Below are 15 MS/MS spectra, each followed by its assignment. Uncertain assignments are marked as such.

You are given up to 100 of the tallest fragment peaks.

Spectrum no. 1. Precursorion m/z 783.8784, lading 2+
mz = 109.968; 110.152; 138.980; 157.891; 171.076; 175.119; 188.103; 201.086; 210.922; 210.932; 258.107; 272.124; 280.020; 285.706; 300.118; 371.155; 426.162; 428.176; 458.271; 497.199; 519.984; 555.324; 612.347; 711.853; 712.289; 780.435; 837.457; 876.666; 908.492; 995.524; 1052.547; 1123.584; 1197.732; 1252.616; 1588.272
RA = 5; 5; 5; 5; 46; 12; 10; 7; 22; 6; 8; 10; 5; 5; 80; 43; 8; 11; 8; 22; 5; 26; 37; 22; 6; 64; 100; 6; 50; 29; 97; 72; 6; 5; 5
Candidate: GSP[Oxidation]GEAGSAGPAGPP[Oxidation]GLR (confidence 80%); alternatively GSP[Oxidation]GEAGSAGPAGP[Oxidation]PGLR (confidence 15%)
The fragments leave the site open.
Protein: Collagen alpha-2(I) chain (Col1a2, Q01149); Protein's organism: Mus musculus
Peak annotations (first sequence): 171.076 internal P[Oxidation]G, 175.119 y1, 201.086 internal SP[Oxidation], 258.107 b3, 300.118 internal P[Oxidation]GE, 371.155 internal P[Oxidation]GEA, 426.162 b5-18, 428.176 internal P[Oxidation]GEAG, 458.271 y4, 497.199 b6-18, 555.324 y5, 612.347 y6, 711.853 y16(2+), 712.289 b9-18, 780.435 y8, 837.457 y9, 908.492 y10, 995.524 y11, 1052.547 y12, 1123.584 y13, 1252.616 y14

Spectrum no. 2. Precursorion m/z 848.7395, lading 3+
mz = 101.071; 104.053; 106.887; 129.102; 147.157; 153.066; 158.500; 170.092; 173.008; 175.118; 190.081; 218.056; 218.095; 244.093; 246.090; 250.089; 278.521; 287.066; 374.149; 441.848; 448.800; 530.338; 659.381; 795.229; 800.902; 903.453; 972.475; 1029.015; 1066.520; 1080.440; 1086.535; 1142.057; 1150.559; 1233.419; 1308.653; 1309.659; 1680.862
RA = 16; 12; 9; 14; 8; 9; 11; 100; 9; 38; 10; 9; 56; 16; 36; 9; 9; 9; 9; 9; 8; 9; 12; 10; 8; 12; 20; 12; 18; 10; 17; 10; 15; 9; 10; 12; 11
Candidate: no peptide assigned

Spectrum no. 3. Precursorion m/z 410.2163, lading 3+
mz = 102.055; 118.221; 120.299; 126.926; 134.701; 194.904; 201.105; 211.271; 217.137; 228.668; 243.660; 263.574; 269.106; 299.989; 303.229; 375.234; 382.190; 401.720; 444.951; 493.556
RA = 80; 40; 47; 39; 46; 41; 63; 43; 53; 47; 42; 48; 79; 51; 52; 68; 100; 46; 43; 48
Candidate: no reliable match

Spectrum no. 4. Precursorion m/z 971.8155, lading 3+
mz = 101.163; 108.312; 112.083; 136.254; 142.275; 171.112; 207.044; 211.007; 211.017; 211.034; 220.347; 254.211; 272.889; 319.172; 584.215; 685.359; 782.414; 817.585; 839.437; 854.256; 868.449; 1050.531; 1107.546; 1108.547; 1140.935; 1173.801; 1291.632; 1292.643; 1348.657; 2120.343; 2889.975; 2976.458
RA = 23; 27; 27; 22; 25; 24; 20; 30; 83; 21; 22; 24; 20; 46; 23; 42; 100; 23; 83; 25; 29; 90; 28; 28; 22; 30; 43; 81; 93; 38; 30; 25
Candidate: no reliable match

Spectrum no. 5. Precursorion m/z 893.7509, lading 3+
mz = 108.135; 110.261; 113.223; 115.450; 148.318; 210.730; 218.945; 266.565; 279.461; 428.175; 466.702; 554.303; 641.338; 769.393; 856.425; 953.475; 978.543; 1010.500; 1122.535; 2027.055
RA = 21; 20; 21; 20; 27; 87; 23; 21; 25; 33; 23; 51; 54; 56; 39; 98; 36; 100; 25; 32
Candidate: no peptide assigned

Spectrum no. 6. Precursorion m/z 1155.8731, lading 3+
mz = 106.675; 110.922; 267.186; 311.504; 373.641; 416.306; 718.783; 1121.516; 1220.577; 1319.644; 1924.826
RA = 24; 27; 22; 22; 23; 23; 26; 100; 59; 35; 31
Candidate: unassigned

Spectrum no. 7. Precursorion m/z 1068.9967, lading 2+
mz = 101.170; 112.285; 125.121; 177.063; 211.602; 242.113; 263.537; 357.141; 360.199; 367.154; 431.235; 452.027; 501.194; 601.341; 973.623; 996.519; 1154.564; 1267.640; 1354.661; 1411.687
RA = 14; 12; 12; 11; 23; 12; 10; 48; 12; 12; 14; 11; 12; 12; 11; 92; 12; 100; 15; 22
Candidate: unidentified

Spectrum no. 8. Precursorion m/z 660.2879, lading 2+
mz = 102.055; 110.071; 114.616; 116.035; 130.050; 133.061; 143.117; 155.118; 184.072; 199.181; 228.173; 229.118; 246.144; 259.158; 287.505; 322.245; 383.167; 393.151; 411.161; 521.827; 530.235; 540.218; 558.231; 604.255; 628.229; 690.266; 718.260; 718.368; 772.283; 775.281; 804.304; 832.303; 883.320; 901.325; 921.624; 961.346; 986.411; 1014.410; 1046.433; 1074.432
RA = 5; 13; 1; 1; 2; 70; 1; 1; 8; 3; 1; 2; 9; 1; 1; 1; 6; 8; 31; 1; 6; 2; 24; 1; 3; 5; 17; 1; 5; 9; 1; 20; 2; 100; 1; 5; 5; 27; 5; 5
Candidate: no reliable match

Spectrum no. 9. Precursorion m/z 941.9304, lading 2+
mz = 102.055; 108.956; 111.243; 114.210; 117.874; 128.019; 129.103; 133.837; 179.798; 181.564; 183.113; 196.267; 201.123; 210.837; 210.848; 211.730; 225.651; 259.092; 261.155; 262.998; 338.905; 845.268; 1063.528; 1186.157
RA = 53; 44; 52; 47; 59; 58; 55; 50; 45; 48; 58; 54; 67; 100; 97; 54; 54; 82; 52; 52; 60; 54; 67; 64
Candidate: not identified

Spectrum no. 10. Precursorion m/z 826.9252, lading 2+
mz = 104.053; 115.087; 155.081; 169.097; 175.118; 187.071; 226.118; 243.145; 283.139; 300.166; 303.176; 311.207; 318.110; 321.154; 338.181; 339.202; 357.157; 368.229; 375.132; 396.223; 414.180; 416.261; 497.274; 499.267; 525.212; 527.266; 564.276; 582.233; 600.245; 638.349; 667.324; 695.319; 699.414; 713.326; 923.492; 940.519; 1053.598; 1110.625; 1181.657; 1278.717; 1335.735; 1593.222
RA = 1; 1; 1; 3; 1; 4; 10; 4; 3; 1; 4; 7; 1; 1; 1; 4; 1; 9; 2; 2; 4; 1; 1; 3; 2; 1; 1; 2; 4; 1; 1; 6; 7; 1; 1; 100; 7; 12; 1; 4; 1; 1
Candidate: GEMGPAGIP[Oxidation]GAP[Oxidation]GLIGAR (confidence 99%)
Protein: Collagen alpha-1(III) chain (Col3a1, P08121); Protein's organism: Mus musculus; Residues the ladder does not order: G1-E2, P9-A11, P12-L14, G16-A17
Peak annotations: 104.053 immonium M, 155.081 internal GP, 169.097 internal PA, 175.118 y1, 187.071 b2, 226.118 internal GPA, 283.139 internal GPAG, 303.176 y3, 318.110 b3, 339.202 internal PAGI, 357.157 internal MGPA, 375.132 b4, 416.261 y4, 525.212 b6-18, 582.233 b7-18, 600.245 b7, 695.319 b8-18, 699.414 y7, 713.326 b8, 923.492 y10-17, 940.519 y10, 1053.598 y11, 1110.625 y12, 1181.657 y13, 1278.717 y14, 1335.735 y15

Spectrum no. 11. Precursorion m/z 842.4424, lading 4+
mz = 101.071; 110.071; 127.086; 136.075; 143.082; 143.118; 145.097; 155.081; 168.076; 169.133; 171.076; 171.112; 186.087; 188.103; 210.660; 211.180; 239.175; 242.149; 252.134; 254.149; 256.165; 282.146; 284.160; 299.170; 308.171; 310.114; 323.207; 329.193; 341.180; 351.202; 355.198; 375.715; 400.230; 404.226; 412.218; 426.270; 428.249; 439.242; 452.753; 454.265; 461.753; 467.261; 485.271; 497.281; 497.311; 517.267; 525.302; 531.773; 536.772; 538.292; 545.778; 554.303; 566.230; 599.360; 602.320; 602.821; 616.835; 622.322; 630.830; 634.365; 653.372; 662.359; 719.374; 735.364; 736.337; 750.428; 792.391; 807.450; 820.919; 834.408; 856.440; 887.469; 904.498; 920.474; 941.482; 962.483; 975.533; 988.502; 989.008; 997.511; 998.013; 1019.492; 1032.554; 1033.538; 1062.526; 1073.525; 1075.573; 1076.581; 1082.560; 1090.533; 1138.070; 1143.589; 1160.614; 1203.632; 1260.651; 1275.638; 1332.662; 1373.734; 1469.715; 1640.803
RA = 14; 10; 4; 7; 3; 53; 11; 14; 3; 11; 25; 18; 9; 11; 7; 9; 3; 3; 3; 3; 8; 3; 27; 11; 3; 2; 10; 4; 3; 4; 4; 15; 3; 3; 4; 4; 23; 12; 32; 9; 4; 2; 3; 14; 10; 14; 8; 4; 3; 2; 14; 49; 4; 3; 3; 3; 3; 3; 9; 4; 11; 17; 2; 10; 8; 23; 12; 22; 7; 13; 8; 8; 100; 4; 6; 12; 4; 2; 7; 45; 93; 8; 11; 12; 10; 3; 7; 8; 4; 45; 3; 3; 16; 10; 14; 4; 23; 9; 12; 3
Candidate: GLP[Oxidation]GLK[Oxidation]GYSGLQGLP[Oxidation]GLAGLHGDQGAPGPVGPAGPR (confidence 98%)
Protein: Collagen alpha-2(I) chain (Col1a2, Q01149); Protein's organism: Mus musculus; Residues the ladder does not order: G1-L2, K6-G10, P15-L20, G34-R36
Peak annotations: 101.071 immonium Q, 110.071 immonium H, 127.086 internal PG-28, 136.075 immonium Y, 143.082 internal P[Oxidation]G-28, 143.118 a2, 155.081 internal PG, 171.076 internal P[Oxidation]G, 171.112 b2, 186.087 internal QG, 242.149 internal LQ, 252.134 internal PGP, 254.149 internal GPV, 256.165 a3, 284.160 b3, 299.170 internal GLQ, 308.171 internal GLH, 310.114 internal HGD, 329.193 y3, 341.180 b4, 351.202 internal PGPV, 355.198 internal P[Oxidation]GLA, 375.715 y8(2+), 400.230 y4, 404.226 y9(2+), 412.218 internal QGLP[Oxidation], 426.270 a5, 428.249 internal P[Oxidation]GLK[Oxidation], 452.753 y10(2+), 454.265 b5, 485.271 internal P[Oxidation]GLK[Oxidation]G, 497.281 y5, 525.302 internal P[Oxidation]GLAGL, 538.292 b11(2+), 554.303 y6, 602.320 b12(2+), 602.821 b12(2+) iso1, 622.322 b13-17(2+), 630.830 b13(2+), 653.372 y7, 735.364 y16(2+), 750.428 y8, 807.450 y9, 904.498 y10, 962.483 b10, 975.533 y11, 988.502 y22-18(2+), 997.511 y22(2+), 998.013 y22(2+) iso1, 1032.554 y12, 1075.573 b11, 1076.581 b11 iso1, 1082.560 y24(2+), 1138.070 y25-17(2+), 1143.589 y13-17, 1160.614 y13, 1203.632 b12, 1260.651 b13, 1275.638 y14, 1332.662 y15, 1373.734 b14, 1469.715 y16

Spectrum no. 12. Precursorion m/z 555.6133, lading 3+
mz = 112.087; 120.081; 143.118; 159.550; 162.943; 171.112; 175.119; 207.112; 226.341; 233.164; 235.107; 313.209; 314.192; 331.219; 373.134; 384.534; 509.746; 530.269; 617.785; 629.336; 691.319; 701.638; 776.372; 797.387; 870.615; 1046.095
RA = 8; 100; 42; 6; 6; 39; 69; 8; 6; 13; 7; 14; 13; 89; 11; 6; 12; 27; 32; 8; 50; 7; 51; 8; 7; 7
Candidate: not identified

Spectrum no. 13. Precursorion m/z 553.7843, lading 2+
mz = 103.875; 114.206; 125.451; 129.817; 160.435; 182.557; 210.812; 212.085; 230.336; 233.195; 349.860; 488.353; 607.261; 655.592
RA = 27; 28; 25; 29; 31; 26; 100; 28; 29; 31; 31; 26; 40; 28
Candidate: not identified

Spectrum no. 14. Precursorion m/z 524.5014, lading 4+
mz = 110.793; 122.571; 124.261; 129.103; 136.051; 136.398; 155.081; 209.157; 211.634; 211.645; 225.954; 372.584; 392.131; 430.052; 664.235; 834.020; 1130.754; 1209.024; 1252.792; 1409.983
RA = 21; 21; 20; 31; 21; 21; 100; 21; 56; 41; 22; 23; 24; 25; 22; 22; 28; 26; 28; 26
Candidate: not identified

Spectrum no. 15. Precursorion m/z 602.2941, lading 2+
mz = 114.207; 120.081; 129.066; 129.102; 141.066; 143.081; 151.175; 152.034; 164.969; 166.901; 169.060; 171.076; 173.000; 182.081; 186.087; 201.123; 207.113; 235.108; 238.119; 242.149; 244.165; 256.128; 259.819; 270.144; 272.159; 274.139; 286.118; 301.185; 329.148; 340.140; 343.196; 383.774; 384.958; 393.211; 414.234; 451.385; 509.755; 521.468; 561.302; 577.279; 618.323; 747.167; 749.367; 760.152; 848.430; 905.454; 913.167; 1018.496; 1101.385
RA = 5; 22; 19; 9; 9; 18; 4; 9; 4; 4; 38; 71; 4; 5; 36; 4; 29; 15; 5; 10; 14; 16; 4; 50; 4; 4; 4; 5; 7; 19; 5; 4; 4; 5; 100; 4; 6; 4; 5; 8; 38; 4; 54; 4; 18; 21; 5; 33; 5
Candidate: GQP[Oxidation]GVMGFP[Oxidation]GPK (confidence 98%)
Residues the ladder does not order: G1-Q2, P11-K12
Peak annotations: 120.081 immonium F, 129.102 y1-18, 143.081 internal P[Oxidation]G-28, 169.060 b2-17, 171.076 internal P[Oxidation]G, 186.087 b2, 244.165 y2, 270.144 internal P[Oxidation]GV, 301.185 y3, 414.234 y4, 509.755 y10(2+), 561.302 y5, 618.323 y6, 749.367 y7, 848.430 y8, 905.454 y9, 1018.496 y10

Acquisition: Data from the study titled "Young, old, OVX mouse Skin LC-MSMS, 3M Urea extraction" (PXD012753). Source species: Mus musculus. Measured on Q Exactive.